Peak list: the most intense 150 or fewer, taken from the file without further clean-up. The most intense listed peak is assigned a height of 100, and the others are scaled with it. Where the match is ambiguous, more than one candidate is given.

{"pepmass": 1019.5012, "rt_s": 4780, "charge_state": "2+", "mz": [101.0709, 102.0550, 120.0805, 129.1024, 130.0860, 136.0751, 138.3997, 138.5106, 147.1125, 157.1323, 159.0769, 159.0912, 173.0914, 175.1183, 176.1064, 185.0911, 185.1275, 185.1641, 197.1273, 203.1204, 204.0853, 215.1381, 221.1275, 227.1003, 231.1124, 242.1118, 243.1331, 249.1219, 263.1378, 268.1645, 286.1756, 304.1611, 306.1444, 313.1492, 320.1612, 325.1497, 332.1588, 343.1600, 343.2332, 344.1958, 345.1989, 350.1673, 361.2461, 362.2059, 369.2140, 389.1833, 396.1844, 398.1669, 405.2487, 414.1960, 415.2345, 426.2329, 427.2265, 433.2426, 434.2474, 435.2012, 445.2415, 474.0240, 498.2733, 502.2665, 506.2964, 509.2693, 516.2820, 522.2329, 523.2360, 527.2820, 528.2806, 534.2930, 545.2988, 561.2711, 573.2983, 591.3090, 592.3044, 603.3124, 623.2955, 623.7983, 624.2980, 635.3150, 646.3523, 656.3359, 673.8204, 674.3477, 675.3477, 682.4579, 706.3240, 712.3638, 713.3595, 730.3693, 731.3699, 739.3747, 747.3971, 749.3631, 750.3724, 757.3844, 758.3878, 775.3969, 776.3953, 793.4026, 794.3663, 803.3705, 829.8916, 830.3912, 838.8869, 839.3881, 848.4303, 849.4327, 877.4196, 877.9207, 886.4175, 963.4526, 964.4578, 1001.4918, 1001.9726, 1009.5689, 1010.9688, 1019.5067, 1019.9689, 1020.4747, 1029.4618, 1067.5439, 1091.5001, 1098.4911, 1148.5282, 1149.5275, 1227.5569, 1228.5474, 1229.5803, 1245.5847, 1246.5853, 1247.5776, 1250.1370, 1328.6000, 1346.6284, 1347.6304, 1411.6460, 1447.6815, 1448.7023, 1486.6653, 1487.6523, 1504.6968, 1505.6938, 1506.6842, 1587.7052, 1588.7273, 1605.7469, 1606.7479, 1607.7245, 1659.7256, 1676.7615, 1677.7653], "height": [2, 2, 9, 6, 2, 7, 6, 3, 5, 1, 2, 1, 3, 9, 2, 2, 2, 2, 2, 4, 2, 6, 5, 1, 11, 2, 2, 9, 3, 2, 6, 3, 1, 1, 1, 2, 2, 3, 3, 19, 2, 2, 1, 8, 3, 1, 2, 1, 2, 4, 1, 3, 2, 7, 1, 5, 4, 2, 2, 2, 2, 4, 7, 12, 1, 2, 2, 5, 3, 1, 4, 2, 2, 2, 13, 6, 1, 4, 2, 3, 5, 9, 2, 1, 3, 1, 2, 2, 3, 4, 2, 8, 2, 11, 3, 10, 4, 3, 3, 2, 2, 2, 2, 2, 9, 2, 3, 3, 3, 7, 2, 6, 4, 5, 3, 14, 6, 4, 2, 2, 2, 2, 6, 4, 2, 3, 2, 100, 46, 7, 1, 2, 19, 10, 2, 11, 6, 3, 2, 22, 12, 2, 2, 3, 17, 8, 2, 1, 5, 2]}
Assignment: FTLATGTTPGQDVNLSMER
Est. probability: 99%
Other contenders: none
Calculated monoisotopic mass: 2036.9837 Da | Precursor mass error: +2.0 ppm | Explained intensity: 71% | Backbone bonds with an ion: 17 of 18 | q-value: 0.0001 | Source protein: valine--tRNA ligase (AXG93_723s1110, A0A176VBH3) | Residues: 669-687 | Taxon: Marchantia polymorpha | Observed mass: 2036.988 Da | Residues whose order the peaks leave open: F1-T2
Assignments: y11 at 1245.58, y11 M+1 at 1246.59, y14 at 1504.70, y12 at 1346.63, b3-H2O at 344.20, y15 at 1605.75, y11²⁺ at 623.30, y14 M+1 at 1505.69, y4 at 522.23, b2-H2O at 231.11, y13 at 1447.68, b8-H2O at 775.40, y12 M+1 at 1347.63, imm(F) at 120.08, b2 at 249.12, y7 at 848.43, y1 at 175.12, b7-H2O at 674.35, y15 M+1 at 1606.75, b3 at 362.21, y6 at 749.36, y8 at 963.45, b5-H2O at 516.28, b4 at 433.24, y10 at 1148.53, internal-TL at 215.14, y11²⁺ M+1 at 623.80, internal-TLA at 286.18, y3 at 435.20, y12²⁺ at 673.82, b5 at 534.29, y16 at 1676.76, a2 at 221.13, b6-H2O at 573.30, y10 M+1 at 1149.53, b8-H2O M+1 at 776.40, y5 at 635.32, internal-QDV at 343.16, b8 at 793.40, y15-H2O²⁺ at 794.37, y11-NH3 at 1228.55, precursor-NH3²⁺ at 1010.97, y2 at 304.16, internal-AT at 173.09, y15-NH3 at 1588.73, y6 M+1 at 750.37, y8 M+1 at 964.46, b3-H2O M+1 at 345.20, imm(Q) at 101.07, internal-TLA-H2O at 268.16, y16 M+1 at 1677.77, y11-H2O at 1227.56, internal-TL-H2O at 197.13, y16-NH3²⁺ at 830.39, b6 at 591.31, y14 M+2 at 1506.68, y9 at 1091.50, y7 M+1 at 849.43, a4 at 405.25, internal-LA at 185.13, y16-H2O²⁺ at 829.89, a5 at 506.30, internal-TG at 159.08, y16²⁺ M+1 at 839.39, b7-H2O M+1 at 675.35, imm(E) at 102.06, y16²⁺ at 838.89, y15²⁺ at 803.37, b4 M+1 at 434.25, y4 M+1 at 523.24, y11²⁺ M+2 at 624.30, internal-LA-CO at 157.13, b4-H2O at 415.23, internal-PGQD at 398.17

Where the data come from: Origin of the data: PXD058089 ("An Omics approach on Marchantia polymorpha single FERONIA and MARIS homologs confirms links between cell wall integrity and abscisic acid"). The sample comes from Marchantia polymorpha. The sample: run type: fraction series; material: thallus with rhizoids; pooled conditions: Tak-1, Tak-2, Mpfer-1, Mpmri-1; extract: strong cation exchange fractionation; fraction: SCX fraction 7. Proteolysis: trypsin. Instrument: Q Exactive Plus (fragmentation by HCD).